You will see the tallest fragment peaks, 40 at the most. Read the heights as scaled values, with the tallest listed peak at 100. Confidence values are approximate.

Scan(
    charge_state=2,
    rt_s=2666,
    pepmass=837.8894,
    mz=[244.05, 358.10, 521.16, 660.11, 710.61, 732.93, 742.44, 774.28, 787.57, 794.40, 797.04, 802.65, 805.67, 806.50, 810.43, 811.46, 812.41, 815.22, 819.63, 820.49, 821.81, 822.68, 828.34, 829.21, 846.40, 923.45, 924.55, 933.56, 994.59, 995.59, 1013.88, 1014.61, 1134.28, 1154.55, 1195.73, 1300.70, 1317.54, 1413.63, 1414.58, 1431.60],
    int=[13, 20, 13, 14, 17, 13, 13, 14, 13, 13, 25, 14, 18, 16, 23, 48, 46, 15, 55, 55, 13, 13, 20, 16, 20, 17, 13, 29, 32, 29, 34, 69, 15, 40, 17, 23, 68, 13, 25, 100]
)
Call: QNIGQNSSPDIYNPQ, strong, 90%
Mods: none | Formula: C70H107N21O27 | Theoretical neutral mass: 1673.7645 Da | Precursor error: -0.2 ppm | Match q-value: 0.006 | Cleavage: one end was not made by the enzyme | Stretches of unproven order: Q1-S7, P9-I11, P14-Q15
Peak labels: y2 244.05; y3 358.10; y4 521.16; y7 846.40; y8 933.56; b7 742.44; b11 1154.55; b12 1317.54; b13 1431.60; y7-H2O 828.34; b13-H2O 1413.63; b13-NH3 or y13-H2O 1414.58

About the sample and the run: Proteolytic enzyme: trypsin. Acquisition: CID on LTQ Orbitrap Velos. Low-resolution MS/MS; allow 0.5 m/z on fragment masses.